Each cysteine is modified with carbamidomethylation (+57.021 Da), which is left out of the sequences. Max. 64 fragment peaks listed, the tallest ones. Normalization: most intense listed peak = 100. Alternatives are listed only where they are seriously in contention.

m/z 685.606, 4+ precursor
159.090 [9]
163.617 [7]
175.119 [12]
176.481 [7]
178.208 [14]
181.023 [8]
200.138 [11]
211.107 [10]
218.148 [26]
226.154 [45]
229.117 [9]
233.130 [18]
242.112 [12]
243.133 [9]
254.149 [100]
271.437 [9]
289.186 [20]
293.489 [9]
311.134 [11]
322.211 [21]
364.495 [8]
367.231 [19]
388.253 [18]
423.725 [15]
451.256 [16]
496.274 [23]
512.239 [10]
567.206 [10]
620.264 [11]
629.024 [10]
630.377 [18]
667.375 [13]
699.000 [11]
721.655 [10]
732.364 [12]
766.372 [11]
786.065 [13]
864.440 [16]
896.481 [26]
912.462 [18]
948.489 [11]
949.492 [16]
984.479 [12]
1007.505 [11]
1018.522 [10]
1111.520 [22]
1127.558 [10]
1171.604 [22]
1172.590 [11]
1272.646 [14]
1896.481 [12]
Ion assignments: {"y2 +AK": 218.148, "y3 +A": 289.186, "y4 +V": 388.253, "y6 +LE": 630.377, "y8 +HE": 896.481, "y10 +FQ": 1171.604, "y11 +T": 1272.646, "b2 +[Delta:H(2)C(2)]-IN": 254.149, "b3 +I": 367.231, "b4 +E": 496.274, "b7++ +VNH": 423.725, "b9 +AT": 1018.522, "y2-H2O": 200.138, "y9-NH3": 1007.505, "a2": 226.154, "internal EV-H2O": 211.107, "internal EV": 229.117, "internal IE": 243.133}
Putative IDs:
1. [Delta:H(2)C(2)]-INIEVNHATLAQHTFQHELEVAAK (confidence 90%)
Bond coverage: 12 of 23
From protein: Xylose isomerase (xylA, A5FID3)
Residues: 270-293
Organism: Flavobacterium johnsoniae
Observed mass: 2738.395 Da

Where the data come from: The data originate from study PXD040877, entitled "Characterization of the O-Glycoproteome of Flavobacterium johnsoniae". This one is from Flavobacterium johnsoniae UW101. Enzymatic digestion was performed using trypsin. The instrument was Orbitrap Fusion Lumos.